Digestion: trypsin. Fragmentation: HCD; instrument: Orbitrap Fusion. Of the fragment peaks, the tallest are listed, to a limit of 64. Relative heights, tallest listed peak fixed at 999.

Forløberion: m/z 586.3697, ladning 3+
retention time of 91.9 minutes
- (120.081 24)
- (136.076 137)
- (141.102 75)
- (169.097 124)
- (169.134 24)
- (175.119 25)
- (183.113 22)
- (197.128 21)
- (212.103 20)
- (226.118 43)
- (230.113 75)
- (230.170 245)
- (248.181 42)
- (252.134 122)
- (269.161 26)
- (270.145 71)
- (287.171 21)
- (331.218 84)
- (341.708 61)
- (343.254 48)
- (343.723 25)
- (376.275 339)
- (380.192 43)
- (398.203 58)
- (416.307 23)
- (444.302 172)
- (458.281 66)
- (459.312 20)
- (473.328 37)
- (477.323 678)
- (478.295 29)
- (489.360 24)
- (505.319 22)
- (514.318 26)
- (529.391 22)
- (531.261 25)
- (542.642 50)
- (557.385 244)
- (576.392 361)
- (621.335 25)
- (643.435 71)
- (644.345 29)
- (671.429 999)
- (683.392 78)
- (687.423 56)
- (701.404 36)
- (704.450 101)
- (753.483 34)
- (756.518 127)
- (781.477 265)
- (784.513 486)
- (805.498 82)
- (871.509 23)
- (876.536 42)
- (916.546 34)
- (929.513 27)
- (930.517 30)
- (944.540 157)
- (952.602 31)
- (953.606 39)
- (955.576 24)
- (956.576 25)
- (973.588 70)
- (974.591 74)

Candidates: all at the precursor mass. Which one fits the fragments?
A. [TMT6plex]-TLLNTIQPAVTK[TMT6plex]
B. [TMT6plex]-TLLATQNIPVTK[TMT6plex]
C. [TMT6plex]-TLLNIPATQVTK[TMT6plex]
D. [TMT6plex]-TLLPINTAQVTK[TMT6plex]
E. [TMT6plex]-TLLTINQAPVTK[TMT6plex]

Answer: C, [TMT6plex]-TLLNIPATQVTK[TMT6plex]. Ion matches (b and y): 7 for A, 6 for B, 13 for C, 8 for D and 6 for E.

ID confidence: near certain, 99%
Fragment matches: [(376.275, "y1 +K[TMT6plex]"), (477.323, "y2 +T"), (576.392, "y3 +V"), (704.450, "y4 +Q"), (805.498, "y5 +T"), (876.536, "y6 +A"), (973.588, "y7 +P"), (331.218, "b1 +[TMT6plex]-T"), (444.302, "b2 +L"), (557.385, "b3 +L"), (671.429, "b4 +N"), (784.513, "b5 +I"), (952.602, "b7 +PA"), (459.312, "y2-H2O"), (687.423, "y4-NH3"), (343.723, "y4-H2O++"), (955.576, "y7-H2O"), (478.295, "y7-H2O++"), (416.307, "a2"), (529.391, "a3"), (643.435, "a4"), (756.518, "a5"), (141.102, "internal PA-CO"), (169.097, "internal PA"), (212.103, "internal TQ-H2O"), (230.113, "internal TQ"), (252.134, "internal PAT-H2O"), (270.145, "internal PAT"), (398.203, "internal PATQ"), (230.170, "cleaved tag"), (956.576, "y7-H2O isotope"), (974.591, "y7 isotope")]